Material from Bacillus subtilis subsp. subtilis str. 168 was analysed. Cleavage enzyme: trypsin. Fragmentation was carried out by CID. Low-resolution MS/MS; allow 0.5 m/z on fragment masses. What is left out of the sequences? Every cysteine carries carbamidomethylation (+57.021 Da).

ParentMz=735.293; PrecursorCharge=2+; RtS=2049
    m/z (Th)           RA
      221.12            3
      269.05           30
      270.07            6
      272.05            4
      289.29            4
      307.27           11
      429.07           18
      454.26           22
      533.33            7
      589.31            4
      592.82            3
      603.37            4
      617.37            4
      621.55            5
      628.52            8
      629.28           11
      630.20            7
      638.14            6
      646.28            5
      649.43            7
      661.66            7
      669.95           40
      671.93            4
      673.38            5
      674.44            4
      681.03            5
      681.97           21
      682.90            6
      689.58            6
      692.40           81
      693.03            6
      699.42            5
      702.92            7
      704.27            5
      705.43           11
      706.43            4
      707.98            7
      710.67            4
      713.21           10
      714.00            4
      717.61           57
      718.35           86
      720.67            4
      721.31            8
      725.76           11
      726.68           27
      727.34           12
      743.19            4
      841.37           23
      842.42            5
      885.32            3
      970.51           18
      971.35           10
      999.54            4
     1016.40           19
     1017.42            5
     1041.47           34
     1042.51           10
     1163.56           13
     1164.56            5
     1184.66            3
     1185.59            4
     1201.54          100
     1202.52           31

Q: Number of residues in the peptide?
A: Length: 11 residues.

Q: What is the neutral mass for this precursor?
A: Take the m/z, subtract 1.00728, multiply what remains by 2, and you get 1468.571 Da.

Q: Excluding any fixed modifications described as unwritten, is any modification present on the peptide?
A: No, none to report.

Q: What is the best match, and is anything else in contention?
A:
1. MHCAENCIFCK, probability 99%

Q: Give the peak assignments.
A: 307.27: y2; 454.26: y3; 727.34: y5; 841.37: y6; 970.51: y7; 1041.47: y8; 1201.54: y9; 669.95: y10^2; 269.05: b2; 429.07: b3; 629.28: b5; 743.19: b6; 1016.40: b8; 1163.56: b9; 885.32: b7-18; 842.42: y6 M+1; 971.35: y7 M+1; 1017.42: b8 M+1; 1042.51: y8 M+1; 1164.56: b9 M+1; 1202.52: y9 M+1

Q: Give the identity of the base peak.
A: m/z 1201.54 is identified as y9, representing the last 9 residues (CAENCIFCK), charge 1+.